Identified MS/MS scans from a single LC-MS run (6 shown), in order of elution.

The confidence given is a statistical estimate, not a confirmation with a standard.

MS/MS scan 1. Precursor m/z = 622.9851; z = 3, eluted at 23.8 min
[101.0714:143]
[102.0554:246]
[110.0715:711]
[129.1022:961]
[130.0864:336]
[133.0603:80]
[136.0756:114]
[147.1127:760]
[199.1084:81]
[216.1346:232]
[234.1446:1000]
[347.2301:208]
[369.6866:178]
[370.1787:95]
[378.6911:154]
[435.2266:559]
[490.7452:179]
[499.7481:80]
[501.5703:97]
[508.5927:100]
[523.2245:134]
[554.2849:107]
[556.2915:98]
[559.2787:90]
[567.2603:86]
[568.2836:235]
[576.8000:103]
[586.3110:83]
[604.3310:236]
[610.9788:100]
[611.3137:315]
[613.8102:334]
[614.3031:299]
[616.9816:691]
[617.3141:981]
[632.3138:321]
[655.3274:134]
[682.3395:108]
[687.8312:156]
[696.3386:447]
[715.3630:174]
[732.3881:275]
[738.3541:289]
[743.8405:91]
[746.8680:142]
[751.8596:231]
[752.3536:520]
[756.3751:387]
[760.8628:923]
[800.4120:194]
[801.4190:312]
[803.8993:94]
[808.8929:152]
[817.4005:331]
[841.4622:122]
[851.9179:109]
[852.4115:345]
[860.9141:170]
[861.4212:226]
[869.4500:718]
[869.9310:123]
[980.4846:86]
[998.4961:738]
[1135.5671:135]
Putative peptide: QGGRGAGATLEHQQEISK
Reliability: high
Runners-up: n/a
PTMs: none
Source protein: Serine/threonine-protein kinase MRCK beta (CDC42BPB, Q9Y5S2)
Fragment matches:
101.0714 → a1+
102.0554 → imm(E)
110.0715 → imm(H)
129.1022 → y1-H2O+
130.0864 → y1-NH3+
147.1127 → y1+
216.1346 → y2-H2O+
234.1446 → y2+
347.2301 → y3+
369.6866 → b9-H2O++
370.1787 → b9-NH3++
378.6911 → b9++
435.2266 → b10++
490.7452 → b11-H2O++
499.7481 → b11++
523.2245 → internal EHQQ
556.2915 → y9++
559.2787 → b12-H2O++
567.2603 → b7-NH3+
568.2836 → b12++
586.3110 → y5-H2O+
604.3310 → y5+
616.9816 → parent-H2O+++
617.3141 → parent-NH3+++
632.3138 → b13++
655.3274 → b8+
687.8312 → b14-NH3++
696.3386 → b14++
715.3630 → y6-NH3+
732.3881 → y6+
738.3541 → b9-H2O+
751.8596 → b15-H2O++
752.3536 → b15-NH3++
756.3751 → b9+
760.8628 → b15++
808.8929 → b16-NH3++
817.4005 → b16++
841.4622 → a10+
851.9179 → b17-H2O++
852.4115 → y7-NH3+
860.9141 → b17++
861.4212 → y17-NH3++
869.4500 → b10+
869.9310 → y17++
980.4846 → b11-H2O+
998.4961 → b11+
1135.5671 → b12+

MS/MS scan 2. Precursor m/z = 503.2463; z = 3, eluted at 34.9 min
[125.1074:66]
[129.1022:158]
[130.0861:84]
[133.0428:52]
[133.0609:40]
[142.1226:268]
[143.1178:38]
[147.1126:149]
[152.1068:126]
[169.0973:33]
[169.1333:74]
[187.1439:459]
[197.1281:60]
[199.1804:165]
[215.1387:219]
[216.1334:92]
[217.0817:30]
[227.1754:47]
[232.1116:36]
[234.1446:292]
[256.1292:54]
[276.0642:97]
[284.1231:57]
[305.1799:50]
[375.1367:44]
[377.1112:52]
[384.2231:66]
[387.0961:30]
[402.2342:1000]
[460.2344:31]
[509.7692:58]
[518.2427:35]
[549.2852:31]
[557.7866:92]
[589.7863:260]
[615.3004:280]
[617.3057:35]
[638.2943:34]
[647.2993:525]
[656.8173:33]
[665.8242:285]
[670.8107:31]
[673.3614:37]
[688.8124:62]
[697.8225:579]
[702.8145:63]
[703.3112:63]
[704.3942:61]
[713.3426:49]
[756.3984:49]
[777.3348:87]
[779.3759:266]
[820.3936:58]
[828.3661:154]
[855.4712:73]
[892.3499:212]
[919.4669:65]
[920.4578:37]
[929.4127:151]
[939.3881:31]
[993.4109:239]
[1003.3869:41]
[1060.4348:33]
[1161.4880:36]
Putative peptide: LTDC[+57.0215]VVM[+15.9949]RDPASK
Reliability: high
Runners-up: n/a
PTMs: carbamidomethylation on C4 and oxidation on M7
Source protein: Heterogeneous nuclear ribonucleoproteins A2/B1 (HNRNPA2B1, P22626)
Fragment matches:
129.1022 → y1-H2O+
130.0861 → y1-NH3+
133.0428 → imm(C(cam))
147.1126 → y1+
169.0973 → internal PA
187.1439 → a2+
197.1281 → b2-H2O+
215.1387 → b2+
216.1334 → y2-H2O+
217.0817 → internal TD
234.1446 → y2+
256.1292 → internal PAS
276.0642 → internal DC[+57.0215]
284.1231 → internal DPA
305.1799 → y3+
377.1112 → internal TDC[+57.0215]
384.2231 → y4-H2O+
402.2342 → y4+
460.2344 → y8++
509.7692 → y9++
557.7866 → y10-CH4SO++
589.7863 → y10++
615.3004 → y11-CH4SO++
638.2943 → y11-H2O++
647.2993 → y11++
665.8242 → y12-CH4SO++
673.3614 → y6+
688.8124 → y12-H2O++
697.8225 → y12++
756.3984 → y7-CH4SO+
820.3936 → y7+
855.4712 → y8-CH4SO+
919.4669 → y8+

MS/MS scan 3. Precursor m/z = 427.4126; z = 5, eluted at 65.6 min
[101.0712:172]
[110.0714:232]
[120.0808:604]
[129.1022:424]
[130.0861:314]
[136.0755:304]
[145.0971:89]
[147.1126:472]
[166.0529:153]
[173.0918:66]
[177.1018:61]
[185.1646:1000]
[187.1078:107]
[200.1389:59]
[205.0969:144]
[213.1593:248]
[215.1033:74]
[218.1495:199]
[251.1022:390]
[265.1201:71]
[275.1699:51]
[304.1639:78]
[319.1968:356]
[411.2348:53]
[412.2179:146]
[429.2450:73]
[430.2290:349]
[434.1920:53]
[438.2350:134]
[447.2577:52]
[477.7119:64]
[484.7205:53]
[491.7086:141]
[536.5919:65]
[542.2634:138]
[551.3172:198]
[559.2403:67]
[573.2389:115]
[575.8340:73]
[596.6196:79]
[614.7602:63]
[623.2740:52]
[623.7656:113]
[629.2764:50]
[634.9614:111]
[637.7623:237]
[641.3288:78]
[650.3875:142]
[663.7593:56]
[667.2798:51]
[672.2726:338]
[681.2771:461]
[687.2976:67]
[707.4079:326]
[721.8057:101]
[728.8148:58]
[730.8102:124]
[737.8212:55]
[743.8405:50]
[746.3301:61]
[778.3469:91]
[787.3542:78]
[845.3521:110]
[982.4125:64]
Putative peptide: LVDYDSARHHYESLQTAK
Reliability: fairly high
Runners-up: n/a
PTMs: none
Source protein: Myc box-dependent-interacting protein 1 (BIN1, O00499)
Fragment matches:
101.0712 → imm(Q)
110.0714 → imm(H)
129.1022 → y1-H2O+
130.0861 → y1-NH3+
136.0755 → imm(Y)
147.1126 → y1+
185.1646 → a2+
200.1389 → y2-H2O+
213.1593 → b2+
218.1495 → y2+
319.1968 → y3+
429.2450 → y4-H2O+
430.2290 → y4-NH3+
447.2577 → y4+
743.8405 → b12++
746.3301 → b7-H2O+
778.3469 → b13-H2O++
787.3542 → b13++
Apparently also in the isolation window: FGVIYQK (2+, m/z 427.74): b2+ 205.0969, y2+ 275.1699, b3+ 304.1639, y3+ 438.2350, y4+ 551.3172, y5+ 650.3875, y6+ 707.4079

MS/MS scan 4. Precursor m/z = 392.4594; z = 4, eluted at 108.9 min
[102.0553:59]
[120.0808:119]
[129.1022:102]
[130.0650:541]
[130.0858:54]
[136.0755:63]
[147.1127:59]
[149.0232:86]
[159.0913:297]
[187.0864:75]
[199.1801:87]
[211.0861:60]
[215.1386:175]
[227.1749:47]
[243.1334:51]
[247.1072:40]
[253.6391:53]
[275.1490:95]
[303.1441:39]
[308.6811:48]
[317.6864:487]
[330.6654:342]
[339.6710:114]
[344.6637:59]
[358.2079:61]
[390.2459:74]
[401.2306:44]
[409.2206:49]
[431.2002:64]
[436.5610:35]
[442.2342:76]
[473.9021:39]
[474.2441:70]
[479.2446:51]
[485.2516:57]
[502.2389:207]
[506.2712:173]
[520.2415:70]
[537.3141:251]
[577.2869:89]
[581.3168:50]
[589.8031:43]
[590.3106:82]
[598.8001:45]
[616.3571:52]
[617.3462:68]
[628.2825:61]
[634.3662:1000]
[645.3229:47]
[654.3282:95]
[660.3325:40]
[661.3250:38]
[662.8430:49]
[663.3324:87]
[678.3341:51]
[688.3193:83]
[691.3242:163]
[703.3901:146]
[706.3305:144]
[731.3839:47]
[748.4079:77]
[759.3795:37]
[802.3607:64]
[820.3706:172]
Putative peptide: IEYRAWNPFRSK
Reliability: high
Runners-up: n/a
PTMs: none
Source protein: rRNA 2'-O-methyltransferase fibrillarin (FBL, P22087)
Fragment matches:
102.0553 → imm(E)
120.0808 → imm(F)
129.1022 → y1-H2O+
130.0858 → y1-NH3+
136.0755 → imm(Y)
147.1127 → y1+
159.0913 → imm(W)
215.1386 → a2+
243.1334 → b2+
308.6811 → y5-H2O++
317.6864 → y5++
390.2459 → y3+
401.2306 → internal PFR
442.2342 → y10+++
474.2441 → b11+++
485.2516 → y11+++
537.3141 → y4+
577.2869 → internal YRAW
581.3168 → y9++
616.3571 → y5-H2O+
617.3462 → y5-NH3+
634.3662 → y5+
654.3282 → y10-NH3++
662.8430 → y10++
731.3839 → y6-NH3+
748.4079 → y6+

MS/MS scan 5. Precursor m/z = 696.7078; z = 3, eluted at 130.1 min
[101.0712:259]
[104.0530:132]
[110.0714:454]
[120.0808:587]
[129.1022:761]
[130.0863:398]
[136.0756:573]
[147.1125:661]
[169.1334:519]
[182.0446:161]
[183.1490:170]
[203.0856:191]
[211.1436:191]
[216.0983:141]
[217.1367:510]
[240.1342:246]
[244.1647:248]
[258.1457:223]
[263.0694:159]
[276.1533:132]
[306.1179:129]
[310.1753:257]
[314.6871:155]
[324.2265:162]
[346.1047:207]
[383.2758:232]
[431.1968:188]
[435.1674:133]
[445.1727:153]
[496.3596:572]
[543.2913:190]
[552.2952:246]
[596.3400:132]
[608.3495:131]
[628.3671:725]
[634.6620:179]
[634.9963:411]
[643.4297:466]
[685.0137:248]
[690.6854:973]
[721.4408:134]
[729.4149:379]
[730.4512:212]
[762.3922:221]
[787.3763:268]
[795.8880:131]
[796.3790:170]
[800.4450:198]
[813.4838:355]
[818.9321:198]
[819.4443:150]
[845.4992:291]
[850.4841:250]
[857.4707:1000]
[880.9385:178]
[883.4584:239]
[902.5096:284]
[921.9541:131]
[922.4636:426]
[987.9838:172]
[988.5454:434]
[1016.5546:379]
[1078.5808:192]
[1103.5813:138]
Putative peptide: RLLLFSDGNSQGATPAAIEK
Reliability: high
Runners-up: n/a
PTMs: none
Source protein: Collagen alpha-1(VI) chain (COL6A1, P12109)
Fragment matches:
101.0712 → imm(Q)
120.0808 → imm(F)
129.1022 → y1-H2O+
130.0863 → y1-NH3+
147.1125 → y1+
240.1342 → internal PAA
258.1457 → y2-H2O+
276.1533 → y2+
314.6871 → y6++
383.2758 → b3+
496.3596 → b4+
543.2913 → b10-H2O++
552.2952 → b10++
628.3671 → y6+
643.4297 → b5+
729.4149 → y7+
730.4512 → b6+
800.4450 → y8+
845.4992 → b7+
857.4707 → y9+
902.5096 → b8+
1016.5546 → b9+
1103.5813 → b10+

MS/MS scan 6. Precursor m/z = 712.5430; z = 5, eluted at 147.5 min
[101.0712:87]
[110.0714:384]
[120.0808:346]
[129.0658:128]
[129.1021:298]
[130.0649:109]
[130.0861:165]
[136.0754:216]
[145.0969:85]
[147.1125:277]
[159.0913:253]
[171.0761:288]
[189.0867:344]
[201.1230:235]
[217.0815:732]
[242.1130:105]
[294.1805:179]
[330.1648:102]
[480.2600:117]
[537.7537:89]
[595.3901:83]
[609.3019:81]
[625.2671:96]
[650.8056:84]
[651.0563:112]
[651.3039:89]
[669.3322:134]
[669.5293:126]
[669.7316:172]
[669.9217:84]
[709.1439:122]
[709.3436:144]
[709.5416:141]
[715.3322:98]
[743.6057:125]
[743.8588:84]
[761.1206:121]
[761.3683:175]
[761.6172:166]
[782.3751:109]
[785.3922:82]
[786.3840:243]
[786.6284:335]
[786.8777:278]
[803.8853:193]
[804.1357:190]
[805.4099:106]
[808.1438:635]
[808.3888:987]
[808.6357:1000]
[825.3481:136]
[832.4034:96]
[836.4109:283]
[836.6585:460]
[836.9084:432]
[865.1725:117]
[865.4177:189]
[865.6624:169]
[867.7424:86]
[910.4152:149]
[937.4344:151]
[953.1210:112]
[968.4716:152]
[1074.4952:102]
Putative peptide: TDISTALKEIRSQLESHSDQNMHQAEEWFK
Reliability: fairly high
Runners-up: n/a
PTMs: none
Source protein: Neurofilament medium polypeptide (NEFM, P07197)
Fragment matches:
101.0712 → imm(Q)
110.0714 → imm(H)
120.0808 → imm(F)
129.1021 → y1-H2O+
130.0861 → y1-NH3+
147.1125 → y1+
159.0913 → imm(W)
189.0867 → a2+
217.0815 → b2+
294.1805 → y2+
330.1648 → b3+
480.2600 → y3+
537.7537 → y8++
609.3019 → y4+
625.2671 → y15+++
669.3322 → y28^5
669.5293 → y28^5 isotope
669.7316 → y28^5 2nd isotope
709.1439 → parent-NH3^5
709.3436 → parent-NH3^5 isotope
709.5416 → parent-NH3^5 2nd isotope
785.3922 → b21+++
825.3481 → y13++
910.4152 → y22+++
937.4344 → y7+
953.1210 → y23+++
1074.4952 → y8+

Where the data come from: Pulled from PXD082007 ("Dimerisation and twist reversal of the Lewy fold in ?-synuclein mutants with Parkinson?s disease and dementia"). The biological material was derived from Homo sapiens. Experimental condition: material: brain; extract: sarkosyl-insoluble fraction; method: label-free LC-MS/MS, Q Exactive Plus. Cleavage enzyme: trypsin. Fragmented by HCD.